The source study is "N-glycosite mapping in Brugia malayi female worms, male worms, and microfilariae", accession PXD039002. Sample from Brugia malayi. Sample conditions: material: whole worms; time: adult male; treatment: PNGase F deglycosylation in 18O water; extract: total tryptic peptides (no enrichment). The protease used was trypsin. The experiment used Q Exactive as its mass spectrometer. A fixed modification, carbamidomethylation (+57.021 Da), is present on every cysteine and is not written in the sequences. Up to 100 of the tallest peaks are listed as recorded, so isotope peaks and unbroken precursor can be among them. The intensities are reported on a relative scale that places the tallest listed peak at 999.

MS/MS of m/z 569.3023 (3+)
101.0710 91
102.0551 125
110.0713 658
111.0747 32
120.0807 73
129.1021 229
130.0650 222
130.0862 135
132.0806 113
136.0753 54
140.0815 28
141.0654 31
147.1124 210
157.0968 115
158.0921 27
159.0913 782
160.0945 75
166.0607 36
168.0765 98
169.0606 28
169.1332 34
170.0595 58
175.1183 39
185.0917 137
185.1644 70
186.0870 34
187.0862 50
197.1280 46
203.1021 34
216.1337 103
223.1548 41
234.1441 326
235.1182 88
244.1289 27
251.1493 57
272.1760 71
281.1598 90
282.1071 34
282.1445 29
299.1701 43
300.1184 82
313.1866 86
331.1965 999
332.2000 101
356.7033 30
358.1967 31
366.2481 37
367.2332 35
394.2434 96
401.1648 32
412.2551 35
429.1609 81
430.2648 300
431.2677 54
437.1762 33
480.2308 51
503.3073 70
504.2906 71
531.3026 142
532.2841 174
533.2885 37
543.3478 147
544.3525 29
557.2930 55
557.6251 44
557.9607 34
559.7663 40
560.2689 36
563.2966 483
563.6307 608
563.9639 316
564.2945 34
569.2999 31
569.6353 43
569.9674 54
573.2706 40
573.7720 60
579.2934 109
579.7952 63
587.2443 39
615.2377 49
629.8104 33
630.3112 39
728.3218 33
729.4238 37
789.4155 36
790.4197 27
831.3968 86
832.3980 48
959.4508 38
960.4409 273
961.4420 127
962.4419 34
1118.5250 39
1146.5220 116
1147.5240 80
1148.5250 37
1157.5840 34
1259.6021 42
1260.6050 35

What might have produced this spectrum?
  QGLIHPSDEWIVPSK [high, 99%]

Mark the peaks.
m/z 101.0710: a1
m/z 102.0551: imm. E
m/z 110.0713: imm. H
m/z 111.0747: imm. H isotope
m/z 129.1021: y1-H2O
m/z 130.0862: y1-NH3
m/z 147.1124: y1
m/z 157.0968: y3-H2O 2+
m/z 158.0921: a2
m/z 159.0913: imm. W
m/z 160.0945: imm. W isotope
m/z 168.0765: b2-H2O
m/z 169.0606: b2-NH3
m/z 169.1332: int(VP-CO)
m/z 185.0917: int(PS)
m/z 186.0870: b2
m/z 197.1280: int(VP)
m/z 216.1337: y2-H2O
m/z 223.1548: int(IH-CO)
m/z 234.1441: y2
m/z 235.1182: int(HP)
m/z 251.1493: int(IH)
m/z 272.1760: y5 2+
m/z 281.1598: b3-H2O
m/z 282.1071: int(PSD-H2O)
m/z 282.1445: b3-NH3
m/z 299.1701: b3
m/z 300.1184: int(PSD)
m/z 313.1866: y3-H2O
m/z 331.1965: y3
m/z 332.2000: y3 isotope
m/z 356.7033: y6-NH3 2+
m/z 358.1967: b7-H2O 2+
m/z 394.2434: b4-H2O
m/z 412.2551: b4
m/z 429.1609: int(PSDE)
m/z 430.2648: y4
m/z 431.2677: y4 isotope
m/z 437.1762: int(HPSD)
m/z 480.2308: b9-H2O 2+
m/z 531.3026: b5-H2O
m/z 532.2841: b5-NH3
m/z 533.2885: b5-NH3 isotope
m/z 543.3478: y5
m/z 544.3525: y5 isotope
m/z 563.2966: p-H2O 3+
m/z 563.6307: p-H2O 3+ isotope
m/z 563.9639: p-H2O 3+ 2nd isotope
m/z 564.2945: p-H2O 3+ 3rd isotope
m/z 569.2999: p 3+
m/z 569.6353: p 3+ isotope
m/z 569.9674: p 3+ 2nd isotope
m/z 573.2706: b10-H2O 2+
m/z 579.2934: y10 2+
m/z 579.7952: y10 2+ isotope
m/z 615.2377: int(PSDEW)
m/z 629.8104: b11-H2O 2+
m/z 630.3112: b11-H2O 2+ isotope
m/z 728.3218: int(PSDEWI)
m/z 729.4238: y6
m/z 789.4155: y14 2+
m/z 831.3968: b8-NH3
m/z 832.3980: b8-NH3 isotope
m/z 959.4508: b9-H2O
m/z 960.4409: b9-NH3
m/z 961.4420: b9-NH3 isotope
m/z 962.4419: b9-NH3 2nd isotope
m/z 1146.5220: b10-NH3
m/z 1147.5240: b10-NH3 isotope
m/z 1148.5250: b10-NH3 2nd isotope
m/z 1157.5840: y10
m/z 1259.6021: b11-NH3
m/z 1260.6050: b11-NH3 isotope